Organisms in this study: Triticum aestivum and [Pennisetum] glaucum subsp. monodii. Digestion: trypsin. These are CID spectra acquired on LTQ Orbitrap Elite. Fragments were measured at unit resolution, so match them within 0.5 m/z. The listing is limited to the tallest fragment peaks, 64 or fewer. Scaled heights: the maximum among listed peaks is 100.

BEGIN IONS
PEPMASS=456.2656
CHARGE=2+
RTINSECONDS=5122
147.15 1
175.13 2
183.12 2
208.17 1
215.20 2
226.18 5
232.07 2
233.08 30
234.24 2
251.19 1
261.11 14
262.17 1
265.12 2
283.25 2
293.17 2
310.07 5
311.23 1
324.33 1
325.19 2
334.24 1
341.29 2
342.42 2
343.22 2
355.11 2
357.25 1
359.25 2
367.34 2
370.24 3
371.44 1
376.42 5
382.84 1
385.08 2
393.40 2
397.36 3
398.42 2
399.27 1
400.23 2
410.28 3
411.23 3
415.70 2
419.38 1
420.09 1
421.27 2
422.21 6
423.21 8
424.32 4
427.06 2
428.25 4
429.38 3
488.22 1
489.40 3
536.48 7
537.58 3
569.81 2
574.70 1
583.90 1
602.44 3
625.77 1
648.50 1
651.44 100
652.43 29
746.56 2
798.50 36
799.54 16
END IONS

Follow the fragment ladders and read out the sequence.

Precursor m/z 456.2656, charge 2+, neutral mass 910.517 Da.

y series, C-terminal residue first, counted from water plus a proton (19.018):
y2 310.07: +291.05 = possibly K/Q + Y
y3 423.21: +113.14 = L/I
y4 536.48: +113.27 = L/I
y5 651.44: +114.96 = D
y6 798.50: +147.06 = F
From: last y ion; to: whole peptide (MH+); difference: 113.02 = L/I

b ladder from the N-terminus, baseline proton = 1.007:
b2 261.11: +260.10 = possibly E + M, or F + L/I, or L/I + M(+15.99), or P + Y
b3 376.42: +115.31 = D
b4 489.40: +112.98 = L/I
b5 602.44: +113.04 = L/I
Beyond the last b ion, up to the whole peptide (MH+, less water): 291.07 = possibly K/Q + Y

Putting the steps together: LFDLL[gap 291.05]. This is not a full sequence. Read L as L or I.

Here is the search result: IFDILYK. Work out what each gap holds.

291.05: YK, 291.158 by calculation
Whole peptide: calculated 910.516 Da, measured 910.517.

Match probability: 0.99
Assigned peaks: a2 at 233.08, b2 at 261.11, y2 at 310.07, b3 at 376.42, y3 at 423.21, b4 at 489.40, y4 at 536.48, y4+i at 537.58, b5 at 602.44, y5 at 651.44, y5+i at 652.43, y6 at 798.50, y6+i at 799.54